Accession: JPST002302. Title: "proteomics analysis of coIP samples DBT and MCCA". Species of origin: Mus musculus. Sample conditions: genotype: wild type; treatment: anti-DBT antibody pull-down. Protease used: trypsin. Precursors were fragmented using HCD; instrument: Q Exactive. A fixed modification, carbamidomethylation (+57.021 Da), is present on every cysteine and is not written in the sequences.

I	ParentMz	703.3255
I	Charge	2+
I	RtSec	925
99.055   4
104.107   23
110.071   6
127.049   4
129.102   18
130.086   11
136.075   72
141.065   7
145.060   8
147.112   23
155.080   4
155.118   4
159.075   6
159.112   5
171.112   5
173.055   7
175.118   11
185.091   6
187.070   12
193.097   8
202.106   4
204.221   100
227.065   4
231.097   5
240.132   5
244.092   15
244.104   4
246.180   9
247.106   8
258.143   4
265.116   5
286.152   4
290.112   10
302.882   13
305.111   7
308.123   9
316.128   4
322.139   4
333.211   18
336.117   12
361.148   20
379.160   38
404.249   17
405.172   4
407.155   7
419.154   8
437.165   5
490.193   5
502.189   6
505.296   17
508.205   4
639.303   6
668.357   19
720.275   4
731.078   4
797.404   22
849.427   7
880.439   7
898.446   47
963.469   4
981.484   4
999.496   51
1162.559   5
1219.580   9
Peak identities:
129.102 y1-H2O
130.086 y1-NH3
136.075 Y immonium
145.060 int(N[Deamidated]G-CO)
147.112 y1
159.075 a2
173.055 int(N[Deamidated]G)
187.070 b2
227.065 b3-NH3
231.097 int(TE)
240.132 int(ASV-H2O)
244.092 b3
246.180 y2
247.106 int(YT-H2O)
258.143 int(ASV)
265.116 int(YT)
322.139 int(GYT)
333.211 y3
336.117 int(N[Deamidated]GY)
379.160 a4
404.249 y4
407.155 b4
437.165 int(N[Deamidated]GYT)
490.193 b5-H2O
505.296 y5
508.205 b5
668.357 y6
720.275 b7-H2O
797.404 y7
880.439 y8-H2O
898.446 y8
981.484 y9-H2O
999.496 y9
1162.559 y10
1219.580 y11
First choice: AN[Deamidated]GYTTEYTASVK
Confidence: high, 95%
Could also be: none in contention
Mods: deamidation on N2
Monoisotopic mass: 1404.6409 Da
Precursor error: -3.2 ppm
Intensity explained: 63%
Bonds covered: 11 of 12
Residues whose order the peaks leave open: A1-N2